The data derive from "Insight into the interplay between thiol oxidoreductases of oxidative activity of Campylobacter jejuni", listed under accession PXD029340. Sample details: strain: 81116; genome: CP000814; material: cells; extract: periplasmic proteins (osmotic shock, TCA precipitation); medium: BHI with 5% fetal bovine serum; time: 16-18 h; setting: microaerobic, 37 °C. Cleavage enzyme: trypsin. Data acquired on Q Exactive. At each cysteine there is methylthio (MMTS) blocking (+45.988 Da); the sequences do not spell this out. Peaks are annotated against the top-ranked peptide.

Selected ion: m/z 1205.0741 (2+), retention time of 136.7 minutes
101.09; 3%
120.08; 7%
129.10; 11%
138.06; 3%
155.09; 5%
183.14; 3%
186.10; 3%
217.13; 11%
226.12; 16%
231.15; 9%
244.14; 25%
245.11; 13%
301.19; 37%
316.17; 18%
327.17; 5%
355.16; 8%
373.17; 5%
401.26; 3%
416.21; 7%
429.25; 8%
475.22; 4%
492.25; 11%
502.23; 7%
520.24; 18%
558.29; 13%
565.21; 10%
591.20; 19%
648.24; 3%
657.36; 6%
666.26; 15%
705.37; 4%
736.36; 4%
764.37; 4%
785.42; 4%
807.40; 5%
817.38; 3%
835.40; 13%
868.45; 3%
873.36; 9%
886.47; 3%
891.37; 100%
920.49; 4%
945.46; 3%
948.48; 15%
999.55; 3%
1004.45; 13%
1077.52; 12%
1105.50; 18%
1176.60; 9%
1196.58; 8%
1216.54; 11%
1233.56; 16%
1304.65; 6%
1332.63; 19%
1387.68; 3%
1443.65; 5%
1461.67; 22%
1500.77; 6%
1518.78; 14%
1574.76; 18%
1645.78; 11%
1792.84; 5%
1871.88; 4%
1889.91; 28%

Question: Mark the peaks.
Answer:
  301.19 y(3)
  416.21 y(4)
  565.21 y(5)
  666.26 y(6)
  891.37 y(8)
  1004.45 y(9)
  1105.50 y(10)
  1233.56 y(11)
  1332.63 y(12)
  1461.67 y(13)
  1574.76 y(14)
  1645.78 y(15)
  1792.84 y(16)
  1889.91 y(17)
  945.46 y(17)++
  373.17 b(3)
  520.24 b(4)
  764.37 b(6)
  835.40 b(7)
  948.48 b(8)
  1077.52 b(9)
  1176.60 b(10)
  1304.65 b(11)
  1518.78 b(13)
  129.10 y(1)-H2O
  648.24 y(6)-H2O
  873.36 y(8)-H2O
  1216.54 y(11)-NH3
  1443.65 y(13)-H2O
  1871.88 y(17)-H2O
  355.16 b(3)-H2O
  502.23 b(4)-H2O
  817.38 b(7)-H2O
  1387.68 b(12)-H2O
  1500.77 b(13)-H2O
  492.25 a(4)
  736.36 a(6)
  807.40 a(7)
  920.49 a(8)
  1196.58 precursor-NH3++
  316.17 internal PFA
  327.17 internal PQT
  429.25 internal PFAL
  558.29 internal PFALE
  657.36 internal PFALEV
  120.08 imm(F)

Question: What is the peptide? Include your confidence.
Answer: KDEFPFALEVQTLPQTCDGPK, high, 99%